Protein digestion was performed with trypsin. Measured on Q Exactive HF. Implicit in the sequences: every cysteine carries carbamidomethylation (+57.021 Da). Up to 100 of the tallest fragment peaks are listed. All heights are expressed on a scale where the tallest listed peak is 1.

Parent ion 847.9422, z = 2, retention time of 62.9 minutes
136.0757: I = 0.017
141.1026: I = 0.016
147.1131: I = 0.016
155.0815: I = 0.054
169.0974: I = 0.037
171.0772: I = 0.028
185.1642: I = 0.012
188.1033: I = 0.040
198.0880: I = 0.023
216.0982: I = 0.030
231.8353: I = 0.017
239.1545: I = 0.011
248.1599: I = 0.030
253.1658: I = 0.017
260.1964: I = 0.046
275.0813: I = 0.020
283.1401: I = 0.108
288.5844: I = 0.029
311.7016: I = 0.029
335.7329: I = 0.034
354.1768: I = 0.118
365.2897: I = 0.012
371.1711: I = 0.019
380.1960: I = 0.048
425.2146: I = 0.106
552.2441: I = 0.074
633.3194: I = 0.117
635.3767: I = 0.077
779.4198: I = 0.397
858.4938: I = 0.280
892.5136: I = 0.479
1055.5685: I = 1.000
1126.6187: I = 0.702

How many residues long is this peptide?
Peptide length = 16 residues.

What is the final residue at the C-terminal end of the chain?
Lysine, written K.

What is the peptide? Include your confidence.
NTPANAAYLGSFEVLK (high)

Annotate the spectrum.
- immonium Y, 136.0757
- internal PA-CO, 141.1026
- y1+, 147.1131
- internal PA, 169.0974
- a2+, 188.1033
- b2-H2O+, 198.0880
- b2+, 216.0982
- y2+, 260.1964
- internal PAN, 283.1401
- internal PANA, 354.1768
- internal PANAA, 425.2146
- b6-NH3+, 552.2441
- y5+, 635.3767
- y8+, 892.5136
- y9+, 1055.5685
- y10+, 1126.6187

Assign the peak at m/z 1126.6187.
Peak m/z 1126.6187 -> y10+: the last 10 residues (AYLGSFEVLK), charge 1+.